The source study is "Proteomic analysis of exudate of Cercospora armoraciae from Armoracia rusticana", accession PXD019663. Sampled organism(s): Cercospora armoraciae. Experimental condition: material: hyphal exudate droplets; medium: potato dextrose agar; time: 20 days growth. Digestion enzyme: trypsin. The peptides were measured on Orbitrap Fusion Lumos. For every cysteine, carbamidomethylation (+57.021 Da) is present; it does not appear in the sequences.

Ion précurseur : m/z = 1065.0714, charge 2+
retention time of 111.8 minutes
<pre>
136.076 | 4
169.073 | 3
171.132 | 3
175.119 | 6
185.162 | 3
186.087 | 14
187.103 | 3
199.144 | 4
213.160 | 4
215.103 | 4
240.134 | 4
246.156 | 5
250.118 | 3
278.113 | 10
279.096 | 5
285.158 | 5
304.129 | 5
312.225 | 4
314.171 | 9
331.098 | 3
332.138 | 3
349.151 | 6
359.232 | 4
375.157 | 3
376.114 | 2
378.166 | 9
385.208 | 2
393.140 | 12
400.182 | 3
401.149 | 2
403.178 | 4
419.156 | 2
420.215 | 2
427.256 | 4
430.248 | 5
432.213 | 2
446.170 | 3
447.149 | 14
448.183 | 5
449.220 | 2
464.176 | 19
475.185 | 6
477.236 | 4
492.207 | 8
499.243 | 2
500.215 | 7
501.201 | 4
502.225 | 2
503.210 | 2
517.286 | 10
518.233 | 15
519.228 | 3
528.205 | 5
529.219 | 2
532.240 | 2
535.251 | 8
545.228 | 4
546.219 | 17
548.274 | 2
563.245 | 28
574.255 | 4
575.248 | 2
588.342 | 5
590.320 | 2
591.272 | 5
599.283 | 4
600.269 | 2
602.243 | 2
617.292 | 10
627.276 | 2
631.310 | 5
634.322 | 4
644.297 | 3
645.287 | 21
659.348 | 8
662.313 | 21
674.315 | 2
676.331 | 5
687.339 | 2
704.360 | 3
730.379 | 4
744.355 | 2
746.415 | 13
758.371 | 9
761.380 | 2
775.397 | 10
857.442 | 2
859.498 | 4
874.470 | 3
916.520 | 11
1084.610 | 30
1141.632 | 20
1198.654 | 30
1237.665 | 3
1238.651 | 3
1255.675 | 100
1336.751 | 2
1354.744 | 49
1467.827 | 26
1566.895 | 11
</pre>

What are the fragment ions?
175.119 (y1 +R) | 246.156 (y2 +A) | 588.342 (y6) | 746.415 (y8 +SA) | 859.498 (y9 +L) | 916.520 (y10 +G) | 1084.610 (y12 +PA) | 1141.632 (y13 +G) | 1198.654 (y14 +G) | 1255.675 (y15 +G) | 1354.744 (y16 +V) | 1467.827 (y17 +I) | 1566.895 (y18 +V) | 186.087 (b2 +AN) | 349.151 (b3 +Y) | 464.176 (b4 +D) | 563.245 (b5 +V) | 662.313 (b6 +V) | 775.397 (b7 +I) | 874.470 (b8 +V) | 1237.665 (y15-H2O) | 1238.651 (y15-NH3) | 446.170 (b4-H2O) | 447.149 (b4-NH3) | 546.219 (b5-NH3) | 644.297 (b6-H2O) | 645.287 (b6-NH3) | 758.371 (b7-NH3) | 857.442 (b8-NH3) | 535.251 (a5) | 634.322 (a6) | 199.144 (int(VV)) | 213.160 (int(VI)) | 215.103 (int(DV)) | 250.118 (int(NY-CO)) | 278.113 (int(NY)) | 279.096 (int(YD)) | 312.225 (int(VVI)) | 314.171 (int(DVV)) | 378.166 (int(YDV)) | 393.140 (int(NYD)) | 427.256 (int(DVVI)) | 477.236 (int(YDVV)) | 492.207 (int(NYDV)) | 136.076 (imm. Y)

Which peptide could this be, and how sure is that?
ANYDVVIVGGGPAGLSAASALAR
Probability: 0.98